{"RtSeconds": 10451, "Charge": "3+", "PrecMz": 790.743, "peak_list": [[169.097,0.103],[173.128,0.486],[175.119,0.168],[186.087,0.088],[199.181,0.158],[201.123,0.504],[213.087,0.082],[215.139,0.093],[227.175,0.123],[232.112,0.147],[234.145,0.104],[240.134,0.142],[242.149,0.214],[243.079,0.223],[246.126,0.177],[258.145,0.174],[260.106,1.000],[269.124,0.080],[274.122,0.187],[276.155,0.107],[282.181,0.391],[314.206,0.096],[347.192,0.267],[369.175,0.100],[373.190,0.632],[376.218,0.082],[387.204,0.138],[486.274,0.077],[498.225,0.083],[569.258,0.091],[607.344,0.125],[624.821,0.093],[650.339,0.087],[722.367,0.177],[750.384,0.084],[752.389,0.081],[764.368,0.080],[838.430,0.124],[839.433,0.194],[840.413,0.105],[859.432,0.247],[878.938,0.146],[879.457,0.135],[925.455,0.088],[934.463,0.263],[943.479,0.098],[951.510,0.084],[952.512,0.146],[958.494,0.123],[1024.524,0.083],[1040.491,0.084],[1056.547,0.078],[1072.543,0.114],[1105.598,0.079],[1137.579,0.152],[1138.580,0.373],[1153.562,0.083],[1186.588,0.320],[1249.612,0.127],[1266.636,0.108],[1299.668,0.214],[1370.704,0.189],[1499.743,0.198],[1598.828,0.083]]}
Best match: VC[+57.0215]LIQGTVEALNNVHDFIAEK (almost certain)
Modified residues: carbamidomethylation on C2 | Formula: C104H168N28O33S | Intensity explained: 62% | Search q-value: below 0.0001 | Protein match: NOVA alternative-splicing regulator 2 (nova2, X1WBB9) | Protein positions: 127-147 | Neutral mass: 2369.207 Da
Fragment ions:
ion	m/z
b2	260.106
b3	373.190
internal TV	201.123
internal TV-28	173.128
y10	1186.588
y3	347.192
y17-17^2	934.463
y7	859.432
y11	1299.668
internal IQ	242.149
y13	1499.743
y12	1370.704
internal C[+57.0215]L	274.122
internal C[+57.0215]L-28	246.126
y6	722.367
y2-18	258.145
internal LI-28	199.181
a2	232.112
y16^2	878.938
internal C[+57.0215]LI	387.204
y5	607.344
internal LI	227.175
y8	958.494
y9	1072.543
y2	276.155
internal QG	186.087
y11^2	650.339
y13^2	750.384
y14	1598.828
b4	486.274

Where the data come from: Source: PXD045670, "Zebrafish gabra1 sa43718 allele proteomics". Derived from Danio rerio. The sample: material: whole brain homogenate. Enzyme used for proteolysis: trypsin. Instrument = Q Exactive.